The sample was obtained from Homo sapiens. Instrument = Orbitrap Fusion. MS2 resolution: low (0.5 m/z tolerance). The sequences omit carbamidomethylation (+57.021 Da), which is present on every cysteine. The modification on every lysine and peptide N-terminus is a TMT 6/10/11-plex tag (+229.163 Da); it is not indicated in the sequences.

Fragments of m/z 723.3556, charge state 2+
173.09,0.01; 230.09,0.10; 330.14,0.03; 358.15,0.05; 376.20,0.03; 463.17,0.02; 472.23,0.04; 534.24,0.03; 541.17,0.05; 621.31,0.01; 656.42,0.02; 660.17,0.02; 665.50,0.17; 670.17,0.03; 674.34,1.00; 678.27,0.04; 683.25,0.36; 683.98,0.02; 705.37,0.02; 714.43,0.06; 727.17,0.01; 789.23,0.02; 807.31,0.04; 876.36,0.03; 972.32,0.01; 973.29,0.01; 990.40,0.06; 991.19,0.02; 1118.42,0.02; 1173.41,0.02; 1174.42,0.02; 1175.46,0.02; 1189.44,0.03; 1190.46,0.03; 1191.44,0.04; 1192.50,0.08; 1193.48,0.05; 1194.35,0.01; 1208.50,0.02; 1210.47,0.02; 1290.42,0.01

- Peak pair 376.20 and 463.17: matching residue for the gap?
  The two peaks differ by 86.97; this matches serine (S), residue mass 87.03.

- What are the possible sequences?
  {"QNS(+79.97)EGSASK": "99%"}

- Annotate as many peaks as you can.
  a1 = 330.14, y1 = 376.20, y2 = 463.17, b2 = 472.23, y3 = 534.24, b3-H3PO4 = 541.17, b4-H3PO4 = 670.17, prec-H3PO4(2+) = 674.34, y5 = 678.27, prec-H2O(2+) = 714.43, b5-H3PO4 = 727.17, y7-H3PO4 = 876.36, b8-H3PO4 = 972.32, y8-H3PO4 = 990.40

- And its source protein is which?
  ERBB receptor feedback inhibitor 1 (ERRFI1, Q9UJM3), residues 367 to 375.

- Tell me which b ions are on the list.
  b2.

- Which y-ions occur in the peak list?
  y1, y2, y3 and y5.

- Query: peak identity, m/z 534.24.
  m/z 534.24 is identified as y3, representing the last 3 residues (ASK), charge 1+.